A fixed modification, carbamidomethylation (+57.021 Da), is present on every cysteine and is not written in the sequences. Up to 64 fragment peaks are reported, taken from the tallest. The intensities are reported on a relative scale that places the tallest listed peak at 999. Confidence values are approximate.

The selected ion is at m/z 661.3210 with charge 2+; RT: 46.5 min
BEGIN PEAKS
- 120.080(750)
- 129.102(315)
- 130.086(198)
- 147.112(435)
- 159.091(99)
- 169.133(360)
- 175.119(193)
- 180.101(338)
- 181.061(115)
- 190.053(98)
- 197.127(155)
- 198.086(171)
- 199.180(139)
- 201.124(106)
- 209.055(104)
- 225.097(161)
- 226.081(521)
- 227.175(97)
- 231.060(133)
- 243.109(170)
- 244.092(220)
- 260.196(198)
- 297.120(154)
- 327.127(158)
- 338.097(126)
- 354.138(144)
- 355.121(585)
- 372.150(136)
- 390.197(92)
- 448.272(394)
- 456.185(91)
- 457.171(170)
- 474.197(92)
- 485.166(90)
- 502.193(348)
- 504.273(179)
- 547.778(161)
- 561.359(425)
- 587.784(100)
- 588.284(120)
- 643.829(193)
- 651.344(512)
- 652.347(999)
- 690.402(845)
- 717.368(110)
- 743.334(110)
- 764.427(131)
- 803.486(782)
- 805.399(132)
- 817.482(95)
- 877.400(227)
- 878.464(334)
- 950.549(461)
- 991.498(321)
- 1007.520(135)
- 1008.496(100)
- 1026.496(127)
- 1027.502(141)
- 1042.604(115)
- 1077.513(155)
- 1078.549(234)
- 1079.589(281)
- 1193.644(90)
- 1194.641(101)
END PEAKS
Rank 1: ENAENIFSELR
Assignment confidence: almost certain, 99%
PTMs: none
Monoisotopic mass: 1320.6310 Da
Explained intensity: 23%
From protein: Mannosyl-oligosaccharide glucosidase (mogs-1, Q19426)
Measured neutral mass: 1320.627 Da
Residues the ladder does not order: E1-N2, S8-L10
Fragment matches:
- F immonium, 120.080
- b2-H2O, 226.081
- y5, 651.344
- y7, 878.464
- y9, 1078.549
- b2, 244.092
- y1, 175.119
- y4, 504.273
- b3-H2O, 297.120
- y8, 1007.520
- y6, 764.427
- y10-NH3++, 588.284

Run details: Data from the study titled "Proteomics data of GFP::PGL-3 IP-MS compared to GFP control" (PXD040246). The biological source of the sample is Caenorhabditis elegans. Experimental condition: material: embryos; treatment: heat stress (26 °C); extract: GFP-Trap immunoprecipitation. Proteolytic enzyme: trypsin. Acquisition details: instrument Orbitrap Exploris 480, fragmentation HCD.